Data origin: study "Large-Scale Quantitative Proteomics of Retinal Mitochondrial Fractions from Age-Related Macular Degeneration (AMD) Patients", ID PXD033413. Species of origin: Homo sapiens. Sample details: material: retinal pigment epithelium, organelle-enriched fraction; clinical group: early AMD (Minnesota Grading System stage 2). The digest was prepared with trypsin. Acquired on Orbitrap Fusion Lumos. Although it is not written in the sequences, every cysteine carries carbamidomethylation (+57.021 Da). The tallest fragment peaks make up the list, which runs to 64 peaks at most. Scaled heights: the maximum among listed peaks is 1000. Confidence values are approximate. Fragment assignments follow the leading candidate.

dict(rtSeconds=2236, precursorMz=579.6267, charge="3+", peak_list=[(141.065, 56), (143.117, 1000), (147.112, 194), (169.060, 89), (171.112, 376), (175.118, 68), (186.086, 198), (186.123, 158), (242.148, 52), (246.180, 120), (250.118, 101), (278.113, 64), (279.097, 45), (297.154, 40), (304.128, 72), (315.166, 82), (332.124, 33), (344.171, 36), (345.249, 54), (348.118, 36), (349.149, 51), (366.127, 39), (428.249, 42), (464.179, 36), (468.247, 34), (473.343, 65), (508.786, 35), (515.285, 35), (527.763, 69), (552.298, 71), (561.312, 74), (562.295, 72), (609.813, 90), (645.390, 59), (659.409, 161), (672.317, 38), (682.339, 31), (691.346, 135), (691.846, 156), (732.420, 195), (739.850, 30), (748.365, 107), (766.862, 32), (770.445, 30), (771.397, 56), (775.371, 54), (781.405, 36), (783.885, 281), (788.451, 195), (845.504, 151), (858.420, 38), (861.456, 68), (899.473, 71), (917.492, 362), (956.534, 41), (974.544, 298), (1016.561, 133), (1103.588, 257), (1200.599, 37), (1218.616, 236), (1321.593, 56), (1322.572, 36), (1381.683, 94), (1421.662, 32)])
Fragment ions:
143.117	a2
147.112	y1
171.112	b2
186.086	AN internal
242.148	b3
246.180	y2
250.118	NY-CO internal
278.113	NY internal
279.097	YD internal
345.249	y3
348.118	YDS-H2O internal
349.149	ANY internal
366.127	YDS internal
464.179	ANYD internal
473.343	y4
508.786	y9^2
552.298	y10^2
609.813	y11^2
659.409	y6
682.339	y12-H2O^2
691.346	y12^2
691.846	y12^2 13C
739.850	y13-NH3^2
748.365	y13^2
770.445	y7-H2O
775.371	y14-NH3^2
783.885	y14^2
788.451	y7
899.473	y8-H2O
917.492	y8
1016.561	y9
1103.588	y10
1200.599	y11-H2O
1218.616	y11
1381.683	y12
Possible identities:
* AVANYDSVEEGEKVVK | 0.99
Molecular formula: C75H121N19O28
Intensity explained: 70%
Bonds covered: 13 of 15
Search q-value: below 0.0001
Protein match: Peroxisomal multifunctional enzyme type 2 (HSD17B4, P51659)
Residues: 69-84
Order taken from the database: A1-V2, G11-E12
Probable second peptide in the scan: GKELSGLGSALK, 2+, precursor 580.34. Ions: b2 186.123, b3 315.166, b4 428.249, b5 515.285, y7 645.390, y8 732.420, y9 845.504, y10 974.544